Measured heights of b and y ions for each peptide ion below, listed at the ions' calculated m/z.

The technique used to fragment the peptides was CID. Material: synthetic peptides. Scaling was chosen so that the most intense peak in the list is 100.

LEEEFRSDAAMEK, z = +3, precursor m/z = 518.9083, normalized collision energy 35
* 243.134 (13) <b2>
* 372.177 (2) <b3>
* 402.698 (2) <b6^2>
* 407.196 (2) <y3>
* 446.214 (1) <b7^2>
* 454.219 (4) <y8^2>
* 478.233 (2) <y4>
* 501.219 (12) <b4>
* 503.727 (7) <b8^2>
* 527.753 (8) <y9^2>
* 549.270 (3) <y5>
* 574.765 (1) <b10^2>
* 592.274 (11) <y10^2>
* 640.285 (2) <b11^2>
* 648.288 (8) <b5>
* 656.796 (100) <y11^2>
* 664.297 (2) <y6>
* 704.806 (2) <b12^2>
* 721.317 (24) <y12^2>
* 751.329 (2) <y7>

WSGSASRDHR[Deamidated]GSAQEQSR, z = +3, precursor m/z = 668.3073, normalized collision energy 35
* 274.119 (8) <b2>
* 390.210 (6) <y3>
* 418.172 (1) <b4>
* 489.209 (2) <b5>
* 510.247 (8) <y9^2>
* 519.252 (2) <y4>
* 571.260 (9) <b10^2>
* 576.241 (1) <b6>
* 578.776 (63) <y10^2>
* 599.771 (2) <b11^2>
* 636.290 (33) <y11^2>
* 643.287 (14) <b12^2>
* 647.311 (12) <y5>
* 714.340 (7) <y12^2>
* 718.348 (2) <y6>
* 742.835 (1) <b14^2>
* 757.856 (34) <y13^2>
* 793.375 (21) <y14^2>
* 805.380 (9) <y7>
* 807.356 (5) <b15^2>
* 836.891 (17) <y15^2>
* 862.401 (7) <y8>
* 865.402 (100) <y16^2>
* 908.918 (49) <y17^2>
* 914.901 (3) <b17^2>
* 1156.545 (2) <y10>

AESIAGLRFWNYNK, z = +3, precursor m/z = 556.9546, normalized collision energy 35
* 201.087 (19) <b2>
* 269.635 (3) <y4^2>
* 288.119 (4) <b3>
* 399.727 (4) <b8^2>
* 401.203 (3) <b4>
* 472.240 (5) <b5>
* 473.261 (2) <b9^2>
* 514.259 (5) <y7^2>
* 529.262 (5) <b6>
* 538.262 (10) <y4>
* 570.801 (3) <y8^2>
* 599.312 (18) <y9^2>
* 623.322 (1) <b11^2>
* 634.830 (72) <y10^2>
* 642.346 (1) <b7>
* 691.372 (22) <y11^2>
* 704.854 (2) <b12^2>
* 724.341 (2) <y5>
* 734.888 (100) <y12^2>
* 761.875 (3) <b13^2>
* 799.410 (5) <y13^2>
* 871.410 (4) <y6>

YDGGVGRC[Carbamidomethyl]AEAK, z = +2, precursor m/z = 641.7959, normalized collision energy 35
* 218.150 (23) <y2>
* 347.193 (3) <y3>
* 353.169 (1) <b7^2>
* 418.230 (12) <y4>
* 433.185 (4) <b8^2>
* 445.729 (2) <y8^2>
* 468.703 (4) <b9^2>
* 492.209 (4) <b5>
* 502.751 (5) <y10^2>
* 533.225 (7) <b10^2>
* 549.230 (9) <b6>
* 560.264 (5) <y11^2>
* 568.743 (3) <b11^2>
* 578.260 (6) <y5>
* 705.331 (11) <b7>
* 734.361 (1) <y6>
* 791.383 (3) <y7>
* 865.362 (19) <b8>
* 936.399 (25) <b9>
* 1065.442 (100) <b10>
* 1119.521 (3) <y11>
* 1136.479 (46) <b11>

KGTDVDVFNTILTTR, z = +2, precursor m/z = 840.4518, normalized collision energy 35
* 276.167 (3) <y2>
* 287.171 (2) <b3>
* 358.185 (1) <b7^2>
* 377.214 (8) <y3>
* 402.198 (22) <b4>
* 431.719 (2) <b8^2>
* 483.274 (6) <y8^2>
* 490.298 (25) <y4>
* 501.267 (14) <b5>
* 532.809 (1) <y9^2>
* 603.382 (9) <y5>
* 616.294 (39) <b6>
* 639.856 (2) <y11^2>
* 652.348 (2) <b12^2>
* 697.370 (8) <y12^2>
* 704.430 (20) <y6>
* 715.362 (18) <b7>
* 776.404 (8) <y14^2>
* 818.473 (100) <y7>
* 862.430 (6) <b8>
* 965.541 (94) <y8>
* 976.473 (4) <b9>
* 1064.610 (94) <y9>
* 1077.521 (5) <b10>
* 1179.637 (87) <y10>
* 1190.605 (15) <b11>
* 1278.705 (61) <y11>
* 1303.689 (13) <b12>
* 1393.732 (11) <y12>
* 1404.737 (4) <b13>
* 1494.780 (9) <y13>
* 1505.785 (3) <b14>
* 1551.801 (25) <y14>

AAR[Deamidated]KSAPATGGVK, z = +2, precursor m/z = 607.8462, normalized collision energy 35
* 300.167 (6) <b3>
* 360.224 (2) <y4>
* 428.262 (2) <b4>
* 458.267 (13) <y10^2>
* 461.272 (1) <y5>
* 515.294 (3) <b5>
* 536.809 (11) <y11^2>
* 572.328 (3) <y12^2>
* 586.331 (100) <b6>
* 629.362 (15) <y7>
* 700.399 (10) <y8>
* 787.431 (38) <y9>
* 915.526 (51) <y10>
* 969.511 (1) <b11>
* 1068.580 (3) <b12>

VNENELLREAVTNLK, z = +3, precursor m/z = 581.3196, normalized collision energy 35
* 214.119 (6) <b2>
* 343.161 (4) <b3>
* 374.240 (2) <y3>
* 457.204 (2) <b4>
* 465.772 (17) <y8^2>
* 475.287 (12) <y4>
* 484.762 (3) <b8^2>
* 522.314 (18) <y9^2>
* 549.283 (10) <b9^2>
* 574.356 (20) <y5>
* 634.336 (6) <b11^2>
* 643.377 (10) <y11^2>
* 645.393 (7) <y6>
* 684.859 (2) <b12^2>
* 700.399 (35) <y12^2>
* 764.920 (100) <y13^2>
* 774.436 (7) <y7>
* 798.423 (2) <b14^2>
* 812.415 (2) <b7>
* 821.942 (58) <y14^2>

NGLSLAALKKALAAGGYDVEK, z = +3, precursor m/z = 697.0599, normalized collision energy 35
* 276.155 (3) <y2>
* 285.156 (16) <b3>
* 327.161 (2) <y5^2>
* 355.671 (4) <y6^2>
* 372.188 (6) <b4>
* 375.224 (12) <y3>
* 434.766 (3) <b9^2>
* 455.219 (4) <y9^2>
* 485.272 (7) <b5>
* 490.251 (4) <y4>
* 498.814 (1) <b10^2>
* 511.761 (6) <y10^2>
* 534.332 (7) <b11^2>
* 547.280 (3) <y11^2>
* 556.309 (9) <b6>
* 590.874 (13) <b12^2>
* 611.327 (12) <y12^2>
* 626.393 (19) <b13^2>
* 627.346 (11) <b7>
* 653.314 (10) <y5>
* 661.911 (26) <b14^2>
* 675.375 (100) <y13^2>
* 690.422 (3) <b15^2>
* 710.336 (14) <y6>
* 731.917 (9) <y14^2>
* 740.430 (8) <b8>
* 767.357 (87) <y7>
* 800.464 (4) <b17^2>
* 802.954 (34) <y16^2>
* 838.394 (51) <y8>
* 857.978 (24) <b18^2>
* 859.496 (21) <y17^2>
* 868.525 (5) <b9>
* 903.012 (89) <y18^2>
* 907.512 (5) <b19^2>
* 909.431 (42) <y9>
* 959.554 (9) <y19^2>
* 972.033 (23) <b20^2>
* 988.065 (8) <y20^2>
* 996.620 (5) <b10>
* 1022.515 (13) <y10>
* 1067.657 (4) <b11>
* 1093.552 (9) <y11>
* 1221.647 (4) <y12>

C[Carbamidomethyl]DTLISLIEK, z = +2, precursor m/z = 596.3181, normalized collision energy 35
* 276.065 (34) <b2>
* 377.113 (30) <b3>
* 389.239 (18) <y3>
* 490.197 (24) <b4>
* 502.324 (14) <y4>
* 516.303 (1) <y9^2>
* 589.356 (100) <y5>
* 603.281 (6) <b5>
* 690.313 (5) <b6>
* 702.440 (81) <y6>
* 803.397 (5) <b7>
* 815.524 (38) <y7>
* 916.571 (61) <y8>
* 1031.598 (4) <y9>
* 1045.523 (5) <b9>

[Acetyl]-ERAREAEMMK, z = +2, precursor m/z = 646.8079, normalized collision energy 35
* 278.153 (11) <y2>
* 305.140 (2) <y5^2>
* 328.162 (17) <b2>
* 342.675 (7) <b5^2>
* 378.193 (7) <b6^2>
* 399.199 (6) <b3>
* 409.194 (18) <y3>
* 442.715 (73) <b7^2>
* 483.231 (4) <y8^2>
* 508.235 (41) <b8^2>
* 538.236 (9) <y4>
* 555.300 (25) <b4>
* 561.281 (100) <y9^2>
* 573.755 (93) <b9^2>
* 609.273 (33) <y5>
* 684.342 (8) <b5>
* 738.316 (20) <y6>
* 755.379 (6) <b6>
* 884.422 (14) <b7>
* 894.417 (8) <y7>
* 965.454 (15) <y8>
* 1015.463 (3) <b8>
* 1146.503 (4) <b9>